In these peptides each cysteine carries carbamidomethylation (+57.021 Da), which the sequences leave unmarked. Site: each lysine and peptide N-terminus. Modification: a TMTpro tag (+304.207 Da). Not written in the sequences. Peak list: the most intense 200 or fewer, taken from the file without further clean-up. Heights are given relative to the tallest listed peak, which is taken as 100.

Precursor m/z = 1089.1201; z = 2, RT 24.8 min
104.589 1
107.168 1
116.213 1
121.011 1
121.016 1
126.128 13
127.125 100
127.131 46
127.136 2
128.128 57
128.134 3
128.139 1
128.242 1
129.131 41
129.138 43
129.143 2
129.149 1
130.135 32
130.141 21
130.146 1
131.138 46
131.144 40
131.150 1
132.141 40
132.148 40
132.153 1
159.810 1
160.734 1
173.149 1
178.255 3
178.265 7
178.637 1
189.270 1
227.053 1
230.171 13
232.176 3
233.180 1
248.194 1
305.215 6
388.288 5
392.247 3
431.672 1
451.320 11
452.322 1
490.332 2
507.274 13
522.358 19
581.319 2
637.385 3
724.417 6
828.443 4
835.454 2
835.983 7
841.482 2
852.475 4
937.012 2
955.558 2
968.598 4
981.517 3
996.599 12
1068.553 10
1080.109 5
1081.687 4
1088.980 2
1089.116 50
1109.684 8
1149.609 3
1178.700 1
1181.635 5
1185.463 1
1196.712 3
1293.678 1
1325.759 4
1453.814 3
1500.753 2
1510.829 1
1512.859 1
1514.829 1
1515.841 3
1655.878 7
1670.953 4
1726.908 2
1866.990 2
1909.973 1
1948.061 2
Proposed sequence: SDGKISEQSDAK
Certainty: 99%
Not ruled out: none
Elemental formula: C74[13C]21H160N18[15N]6O32 | Mass error: +4.6 ppm | Matched intensity: 91% | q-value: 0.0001 | From protein: ATP synthase F(1) complex subunit alpha, mitochondrial (Atp5f1a, Q03265) | Taxon: Mus musculus
Explained peaks: 451.320 y1, 522.358 y2, 637.385 y3, 724.417 y4, 852.475 y5, 981.517 y6, 1068.553 y7, 1181.635 y8, 1670.953 y10, 835.983 y10++, 392.247 b1, 507.274 b2, 996.599 b4, 1109.684 b5, 1196.712 b6, 1325.759 b7, 1453.814 b8, 1655.878 b10, 828.443 b10++, 1726.908 b11, 835.454 y5-NH3, 1178.700 b6-H2O, 968.598 a4, 1081.687 a5, 1080.109 p-H2O++, 1089.116 p++, 490.332 int. GK, 305.215 cleaved tag, 126.128 reporter, 127.125 reporter, 127.131 reporter, 127.136 reporter, 128.128 reporter, 128.134 reporter, 128.139 reporter, 129.131 reporter, 129.138 reporter, 129.143 reporter, 130.135 reporter, 130.141 reporter, 130.146 reporter, 131.138 reporter, 131.144 reporter, 131.150 reporter, 132.141 reporter, 132.148 reporter, 132.153 reporter, 452.322 y1 isotope

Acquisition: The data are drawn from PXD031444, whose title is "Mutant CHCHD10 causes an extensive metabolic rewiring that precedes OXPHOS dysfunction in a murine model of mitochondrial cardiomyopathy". The sample originates from Mus musculus. Recorded for this sample: material: heart. Enzyme used for proteolysis: trypsin. The instrument in this experiment was Orbitrap Fusion Lumos; ions were fragmented by HCD.